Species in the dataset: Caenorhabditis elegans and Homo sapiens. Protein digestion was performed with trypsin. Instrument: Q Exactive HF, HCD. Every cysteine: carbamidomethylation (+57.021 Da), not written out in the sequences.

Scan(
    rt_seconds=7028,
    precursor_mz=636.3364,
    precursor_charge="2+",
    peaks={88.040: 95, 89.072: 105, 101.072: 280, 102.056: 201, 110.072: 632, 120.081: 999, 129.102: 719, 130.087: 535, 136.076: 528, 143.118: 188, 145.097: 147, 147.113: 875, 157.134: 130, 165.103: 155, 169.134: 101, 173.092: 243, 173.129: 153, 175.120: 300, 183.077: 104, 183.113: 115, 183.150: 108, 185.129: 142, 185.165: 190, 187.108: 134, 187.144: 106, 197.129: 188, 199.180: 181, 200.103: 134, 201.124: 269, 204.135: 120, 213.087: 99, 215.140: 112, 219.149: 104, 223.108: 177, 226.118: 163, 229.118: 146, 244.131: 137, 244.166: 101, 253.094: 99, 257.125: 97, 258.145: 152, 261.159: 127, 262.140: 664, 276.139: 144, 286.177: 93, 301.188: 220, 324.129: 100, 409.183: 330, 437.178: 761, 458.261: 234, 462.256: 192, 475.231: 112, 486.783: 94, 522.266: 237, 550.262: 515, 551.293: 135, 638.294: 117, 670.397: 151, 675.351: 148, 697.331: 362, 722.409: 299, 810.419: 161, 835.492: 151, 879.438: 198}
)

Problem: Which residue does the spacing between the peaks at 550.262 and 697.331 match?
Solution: The residue mass of phenylalanine (F) is 147.068, which matches the gap of 147.069.

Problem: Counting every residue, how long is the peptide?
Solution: Length: 11 residues.

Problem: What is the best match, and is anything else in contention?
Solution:
#1 (pyro)-QSTHIFLSLDK (0.99)

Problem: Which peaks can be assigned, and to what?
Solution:
120.081	immonium F
147.113	y1
437.178	b4
129.102	y1-18
262.140	y2
110.072	immonium H
130.087	y1-17
550.262	b5
697.331	b6
409.183	a4
722.409	y6
101.072	immonium Q
201.124	int LS
522.266	a5
879.438	b8-18
462.256	y4
810.419	b7
173.129	int LS-28
835.492	y7
229.118	int LD
244.131	y2-18
261.159	int IF
183.113	int LS-18
88.040	immonium D
486.783	y8^2+